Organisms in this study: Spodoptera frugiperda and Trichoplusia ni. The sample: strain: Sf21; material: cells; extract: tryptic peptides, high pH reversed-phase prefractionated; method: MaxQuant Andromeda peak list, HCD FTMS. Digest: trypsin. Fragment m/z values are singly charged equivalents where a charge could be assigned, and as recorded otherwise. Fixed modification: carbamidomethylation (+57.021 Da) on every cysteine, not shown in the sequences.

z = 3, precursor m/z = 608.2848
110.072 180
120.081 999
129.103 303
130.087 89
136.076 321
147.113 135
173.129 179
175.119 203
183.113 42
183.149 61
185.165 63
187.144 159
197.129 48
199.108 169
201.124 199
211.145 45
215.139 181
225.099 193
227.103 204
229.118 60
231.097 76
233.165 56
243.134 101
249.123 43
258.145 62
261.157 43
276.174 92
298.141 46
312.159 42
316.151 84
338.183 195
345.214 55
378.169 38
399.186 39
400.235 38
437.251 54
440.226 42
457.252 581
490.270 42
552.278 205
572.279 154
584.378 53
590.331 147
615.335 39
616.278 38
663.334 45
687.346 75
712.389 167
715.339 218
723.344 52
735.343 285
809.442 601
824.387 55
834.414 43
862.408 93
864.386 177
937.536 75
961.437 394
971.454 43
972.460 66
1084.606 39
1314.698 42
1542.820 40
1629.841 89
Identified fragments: 175.119 y1+ +R | 400.235 y3+ +PQ | 457.252 y4+ +G | 572.279 y5+ +D | 735.343 y6+ +Y | 864.386 y7+ +E | 961.437 y8+ +P | 225.099 b2+ +SH | 338.183 b3+ +L | 437.251 b4+ +V | 552.278 b5+ +D | 715.339 b6+ +Y | 862.408 b7+ +F | 440.226 y4-NH3+ | 687.346 a6+ | 834.414 a7+ | 199.108 internal PE-CO | 227.103 internal PE | 378.169 internal VDY | 110.072 Imm-H | 120.081 Imm-F | 136.076 Imm-Y
Peptide call: SHLVDYFPEYDGPQR
Match confidence: 99%
Chemical formula: C83H115N21O26 | Mass error: +0.2 ppm | Share of listed intensity explained: 55% | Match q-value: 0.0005 | Order not shown by the fragments: S1-H2, P13-Q14